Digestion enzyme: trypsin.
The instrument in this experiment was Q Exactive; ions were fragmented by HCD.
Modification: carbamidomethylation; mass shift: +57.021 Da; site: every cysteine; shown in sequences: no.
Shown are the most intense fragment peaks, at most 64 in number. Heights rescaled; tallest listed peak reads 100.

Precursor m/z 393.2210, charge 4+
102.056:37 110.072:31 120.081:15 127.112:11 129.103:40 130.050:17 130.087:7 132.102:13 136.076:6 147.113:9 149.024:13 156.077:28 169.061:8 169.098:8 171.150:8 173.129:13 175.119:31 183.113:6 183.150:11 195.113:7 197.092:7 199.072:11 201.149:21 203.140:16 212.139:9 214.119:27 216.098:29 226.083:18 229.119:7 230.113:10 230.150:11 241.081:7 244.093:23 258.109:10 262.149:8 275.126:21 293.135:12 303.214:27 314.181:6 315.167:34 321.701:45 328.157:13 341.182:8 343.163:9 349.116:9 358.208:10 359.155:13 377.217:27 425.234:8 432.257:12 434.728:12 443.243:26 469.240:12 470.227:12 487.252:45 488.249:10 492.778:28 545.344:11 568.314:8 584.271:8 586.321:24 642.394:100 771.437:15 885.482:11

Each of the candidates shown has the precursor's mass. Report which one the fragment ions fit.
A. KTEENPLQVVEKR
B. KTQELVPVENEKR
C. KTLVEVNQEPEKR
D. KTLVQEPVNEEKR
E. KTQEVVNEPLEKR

Result: E, KTQEVVNEPLEKR.

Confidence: 99%
Peak annotations: y5+ at 642.39, b4+ at 487.25, y5++ at 321.70, E immonium at 102.06, y1+ at 175.12, internal NE-CO at 216.10, y8++ at 492.78, y2+ at 303.21, y6-H2O++ at 377.22, internal VN at 214.12, y7++ at 443.24, b5+ at 586.32, internal NE at 244.09, internal NE-H2O at 226.08, y6+ at 771.44, internal TQE at 359.16, y3+ at 432.26, b4-NH3+ at 470.23, y7-NH3++ at 434.73, b4-H2O+ at 469.24, y4+ at 545.34, b2+ at 230.15, y7+ at 885.48, b3+ at 358.21, internal TQ at 230.11, internal QE at 258.11, b2-H2O+ at 212.14, internal VNE at 343.16, b3-NH3+ at 341.18, b5-H2O+ at 568.31, internal EV at 229.12